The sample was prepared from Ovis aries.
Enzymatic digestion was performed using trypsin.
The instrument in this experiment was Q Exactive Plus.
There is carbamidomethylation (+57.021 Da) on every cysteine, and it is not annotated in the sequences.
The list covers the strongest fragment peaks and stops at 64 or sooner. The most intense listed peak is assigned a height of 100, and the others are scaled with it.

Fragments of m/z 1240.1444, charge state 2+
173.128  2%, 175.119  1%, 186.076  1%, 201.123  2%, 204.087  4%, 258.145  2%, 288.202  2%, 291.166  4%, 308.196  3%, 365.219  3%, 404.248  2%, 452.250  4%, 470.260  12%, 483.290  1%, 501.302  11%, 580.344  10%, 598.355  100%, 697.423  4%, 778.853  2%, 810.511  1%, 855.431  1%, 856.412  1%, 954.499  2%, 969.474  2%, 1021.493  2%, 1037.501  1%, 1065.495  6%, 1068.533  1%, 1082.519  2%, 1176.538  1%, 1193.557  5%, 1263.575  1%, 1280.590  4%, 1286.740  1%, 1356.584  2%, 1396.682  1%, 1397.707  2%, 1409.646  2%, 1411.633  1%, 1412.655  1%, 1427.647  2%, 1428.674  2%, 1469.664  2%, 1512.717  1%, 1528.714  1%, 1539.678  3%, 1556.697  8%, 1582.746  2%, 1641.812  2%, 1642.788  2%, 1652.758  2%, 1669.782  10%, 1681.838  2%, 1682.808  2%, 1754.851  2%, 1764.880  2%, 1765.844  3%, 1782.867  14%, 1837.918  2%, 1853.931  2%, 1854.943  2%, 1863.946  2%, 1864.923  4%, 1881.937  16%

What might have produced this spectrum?
TVGLDQAENHQSFEILVPPLGSK
How sure: 0.99
Next best: n/a

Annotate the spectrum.
173.128 is a2, 201.123 is b2, 258.145 is b3, 291.166 is y3, 308.196 is internal PPL, 365.219 is internal PPLG, 404.248 is y4, 452.250 is internal PPLGS, 483.290 is y5-H2O, 501.302 is y5, 580.344 is y6-H2O, 598.355 is y6, 697.423 is y7, 778.853 is b14++, 810.511 is y8, 1037.501 is a10, 1065.495 is b10, 1176.538 is b11-NH3, 1193.557 is b11, 1280.590 is b12, 1286.740 is y12, 1409.646 is b13-H2O, 1427.647 is b13, 1539.678 is b14-NH3, 1556.697 is b14, 1652.758 is b15-NH3, 1669.782 is b15, 1765.844 is b16-NH3, 1782.867 is b16, 1853.931 is a17, 1854.943 is a17 iso1, 1864.923 is b17-NH3, 1881.937 is b17

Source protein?
RAD52 motif-containing protein 1 (JEQ12_002645, A0A836A9S5), residues 561 to 583; number of other genes with the same peptide: 1.